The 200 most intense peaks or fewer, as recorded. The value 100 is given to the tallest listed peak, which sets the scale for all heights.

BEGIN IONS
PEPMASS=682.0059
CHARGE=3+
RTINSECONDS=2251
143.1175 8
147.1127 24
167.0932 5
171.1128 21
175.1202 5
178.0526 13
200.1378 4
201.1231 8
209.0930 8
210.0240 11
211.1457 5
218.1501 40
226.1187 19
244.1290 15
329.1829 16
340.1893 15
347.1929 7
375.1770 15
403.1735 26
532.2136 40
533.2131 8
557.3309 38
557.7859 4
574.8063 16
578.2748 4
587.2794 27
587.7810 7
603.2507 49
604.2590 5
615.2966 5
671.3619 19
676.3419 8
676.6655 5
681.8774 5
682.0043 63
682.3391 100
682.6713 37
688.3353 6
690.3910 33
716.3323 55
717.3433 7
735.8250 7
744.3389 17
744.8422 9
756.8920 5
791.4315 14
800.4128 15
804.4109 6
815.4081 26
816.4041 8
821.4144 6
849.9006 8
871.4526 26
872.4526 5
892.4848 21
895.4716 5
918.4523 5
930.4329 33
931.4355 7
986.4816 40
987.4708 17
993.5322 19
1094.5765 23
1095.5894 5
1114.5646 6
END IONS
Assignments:
y1	147.1127
y2-18	200.1378
y2-17	201.1231
b2	209.0930
PL internal	211.1457
y2	218.1501
DK internal	244.1290
y3-18	329.1829
y3	347.1929
a4	375.1770
b4	403.1735
b5	532.2136
b5 iso1	533.2131
y5	557.3309
y10^2+	557.7859
b11-18^2+	578.2748
b11^2+	587.2794
b11^2+ iso1	587.7810
b6	603.2507
b6 iso1	604.2590
y11^2+	615.2966
y6	671.3619
precursor-17^3+	676.3419
precursor^3+	682.0043
precursor^3+ iso1	682.3391
precursor^3+ iso2	682.6713
a7	688.3353
b7	716.3323
b14-17^2+	735.8250
b14^2+	744.3389
b14^2+ iso1	744.8422
y14^2+	756.8920
y7	800.4128
b8	815.4081
b8 iso1	816.4041
y15^2+	821.4144
y8	871.4526
y8 iso1	872.4526
y17^2+	918.4523
b9	930.4329
b9 iso1	931.4355
y9	986.4816
y10	1114.5646
Peptide call: (-17.03)-QPGHEALVDKDAENPLEAK
Assignment confidence: 99%
PTMs: cyclisation to pyroglutamate on the N-terminus
Monoisotopic mass: 2042.9909 Da
Mass error: +2.4 ppm
From protein: Succinate--CoA ligase [ADP-forming] subunit beta (sucC, A0A9R0NRH5)
Position in protein: 218-236
Species: Amycolatopsis mediterranei
Probable second peptide in the scan: AVVTTTTPIAAYR/2 at m/z 682.38, with b2 171.1128, y1 175.1202, y6 690.3910, y8 892.4848, y9 993.5322, y10 1094.5765

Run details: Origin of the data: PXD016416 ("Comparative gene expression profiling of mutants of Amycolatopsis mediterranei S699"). The analysed material came from Amycolatopsis mediterranei S699. Conditions of this sample: material: cells. The proteins had been digested by trypsin. Mass spectrometer used: Q Exactive.